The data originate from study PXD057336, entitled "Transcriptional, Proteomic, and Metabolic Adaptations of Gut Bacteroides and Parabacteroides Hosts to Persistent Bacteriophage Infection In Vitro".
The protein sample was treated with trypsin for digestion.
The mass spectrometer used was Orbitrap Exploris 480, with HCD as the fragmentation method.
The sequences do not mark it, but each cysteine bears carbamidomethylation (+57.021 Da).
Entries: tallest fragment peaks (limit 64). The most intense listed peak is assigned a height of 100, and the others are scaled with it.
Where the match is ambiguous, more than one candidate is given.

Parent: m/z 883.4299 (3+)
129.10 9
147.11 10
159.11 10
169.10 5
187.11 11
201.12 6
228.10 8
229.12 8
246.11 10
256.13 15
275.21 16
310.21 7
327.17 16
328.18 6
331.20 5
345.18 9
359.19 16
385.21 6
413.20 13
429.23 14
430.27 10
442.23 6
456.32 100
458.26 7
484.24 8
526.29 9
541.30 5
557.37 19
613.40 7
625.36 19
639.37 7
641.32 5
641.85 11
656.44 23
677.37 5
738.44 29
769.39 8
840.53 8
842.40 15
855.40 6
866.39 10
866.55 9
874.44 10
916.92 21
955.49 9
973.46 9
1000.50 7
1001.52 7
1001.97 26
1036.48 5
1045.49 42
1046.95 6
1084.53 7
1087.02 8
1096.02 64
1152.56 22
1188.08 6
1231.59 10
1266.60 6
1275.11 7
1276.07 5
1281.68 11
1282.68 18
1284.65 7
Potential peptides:
1. VSSALTSGLTADCTSLEIGEHEDKK (0.99)
Modified residues: only the fixed ones
Chemical formula: C109H182N30O44S
Mass error: +1.2 ppm
Matched intensity: 51%
Cleavages seen: 16 of 24
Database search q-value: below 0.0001
Neutral mass: 2647.268 Da
Order taken from the database: A11-T14, S15-L16, G19-D23
What each peak is:
y20 2+ 1096.02
y19 2+ 1045.49
y18 2+ 1001.97
y21 2+ 1152.56
y16 2+ 916.92
b4-H2O 327.17
internal SSAL 359.19
y2 275.21
y7 842.40
b3-H2O 256.13
b2 187.11
internal SSA 246.11
y23 2+ 1231.59
a5 430.27
y1 147.11
y15 2+ 866.39
a2 159.11
y8 955.49
y1-H2O 129.10
b4 345.18
y17 2+ 973.46
internal SSA-H2O 228.10
y20-H2O 2+ 1087.02
y24 2+ 1275.11
b5 458.26
y11 1284.65
y9 1084.53
internal SL 201.12
y22 2+ 1188.08
b2-H2O 169.10
y19-H2O 2+ 1036.48
b6-H2O 541.30